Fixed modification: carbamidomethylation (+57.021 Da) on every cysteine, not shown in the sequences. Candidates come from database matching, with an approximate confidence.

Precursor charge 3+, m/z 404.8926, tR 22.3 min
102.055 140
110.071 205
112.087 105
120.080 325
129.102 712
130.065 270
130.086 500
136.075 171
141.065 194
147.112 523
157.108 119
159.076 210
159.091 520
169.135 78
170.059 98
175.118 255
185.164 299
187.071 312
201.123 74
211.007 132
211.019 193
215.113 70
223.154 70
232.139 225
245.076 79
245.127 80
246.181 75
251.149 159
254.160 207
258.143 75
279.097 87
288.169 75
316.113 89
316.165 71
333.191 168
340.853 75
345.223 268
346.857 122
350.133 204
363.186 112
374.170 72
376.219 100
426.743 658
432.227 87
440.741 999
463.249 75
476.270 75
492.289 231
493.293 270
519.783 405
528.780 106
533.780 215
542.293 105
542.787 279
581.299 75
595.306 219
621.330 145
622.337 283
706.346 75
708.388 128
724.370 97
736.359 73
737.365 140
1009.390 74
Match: RPPRPFEWK
Probability correct: 0.99
Close rivals: none close
Mods: none
Formula: C58H85N17O12
Theoretical neutral mass: 1211.6564 Da
Mass error: -0.3 ppm
Explained intensity: 39%
Bond coverage: 6 of 8
Order not fixed by the main ion series: P3-R4, P5-F6
Peak assignments: 147.112 (y1), 333.191 (y2), 706.346 (y5), 528.780 (y8^2+), 254.160 (b2), 376.219 (b6^2+), 440.741 (b7^2+), 533.780 (b8^2+), 129.102 (y1-18), 130.086 (y1-17), 316.165 (y2-17), 432.227 (b7-17^2+), 374.170 (internal PFE), 724.370 (internal PPRPFE), 102.055 (imm(E)), 112.087 (imm(R-17)), 120.080 (imm(F)), 159.091 (imm(W))

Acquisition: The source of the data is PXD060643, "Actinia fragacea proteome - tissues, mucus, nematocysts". The sample under study is from Actinia fragacea. Enzymatic digestion was performed using trypsin. Spectra were acquired on Q Exactive HF.